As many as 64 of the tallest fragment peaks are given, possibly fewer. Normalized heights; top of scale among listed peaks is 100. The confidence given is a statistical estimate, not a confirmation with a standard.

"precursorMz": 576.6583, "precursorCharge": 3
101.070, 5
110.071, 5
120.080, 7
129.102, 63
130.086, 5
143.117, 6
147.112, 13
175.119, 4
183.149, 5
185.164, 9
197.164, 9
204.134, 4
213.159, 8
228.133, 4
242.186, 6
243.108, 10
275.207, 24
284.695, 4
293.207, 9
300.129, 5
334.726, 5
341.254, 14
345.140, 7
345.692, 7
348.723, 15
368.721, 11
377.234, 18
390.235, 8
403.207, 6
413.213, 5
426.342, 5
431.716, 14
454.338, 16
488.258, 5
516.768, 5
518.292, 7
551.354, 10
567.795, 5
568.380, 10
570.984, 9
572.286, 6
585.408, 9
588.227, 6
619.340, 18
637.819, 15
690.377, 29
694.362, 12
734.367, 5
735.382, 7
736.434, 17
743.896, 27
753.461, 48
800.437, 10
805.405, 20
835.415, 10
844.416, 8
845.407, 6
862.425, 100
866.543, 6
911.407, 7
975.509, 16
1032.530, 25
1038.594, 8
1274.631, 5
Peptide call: KIVINQGLGDATQDKK (firm, 99%)
Modified residues: none
Formula: C74H130N22O25
Calculated monoisotopic mass: 1726.9577 Da
Share of listed intensity explained: 87%
Backbone bonds with an ion: 15 of 15
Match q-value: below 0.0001
Protein match: Large ribosomal subunit protein uL5 (rplE, A0A0H5B2S4)
Measured neutral mass: 1726.953 Da
Stretches of unproven order: none
Fragment assignments: 101.07 (Imm-Q), 129.10 (y1-H2O), 130.09 (y1-NH3), 147.11 (y1), 185.16 (int IV-CO), 213.16 (int IV), 228.13 (int IN), 242.19 (b2), 243.11 (int NQ), 275.21 (y2), 284.70 (b5^2), 300.13 (int NQG), 341.25 (b3), 345.14 (int TQD), 345.69 (y6^2), 348.72 (b6^2), 368.72 (b7-NH3^2), 377.23 (b7^2), 390.24 (y3), 403.21 (y7^2), 413.21 (int INQG), 426.34 (a4), 431.72 (y8^2), 454.34 (b4), 488.26 (y9^2), 516.77 (y10^2), 518.29 (y4), 551.35 (b5-NH3), 568.38 (b5), 570.98 (precursor-NH3^3), 572.29 (y11-NH3^2), 619.34 (y5), 637.82 (y12^2), 690.38 (y6), 694.36 (y13^2), 735.38 (y14-NH3^2), 736.43 (b7-NH3), 743.90 (y14^2), 753.46 (b7), 800.44 (y15^2), 805.41 (y7), 844.42 (y8-H2O), 862.43 (y8), 866.54 (b8), 975.51 (y9), 1032.53 (y10), 1038.59 (b10), 1274.63 (y12)

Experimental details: Source organism: Prevotella intermedia ATCC 25611 = DSM 20706. Cleaved with trypsin. Which instrument? Orbitrap Fusion Lumos.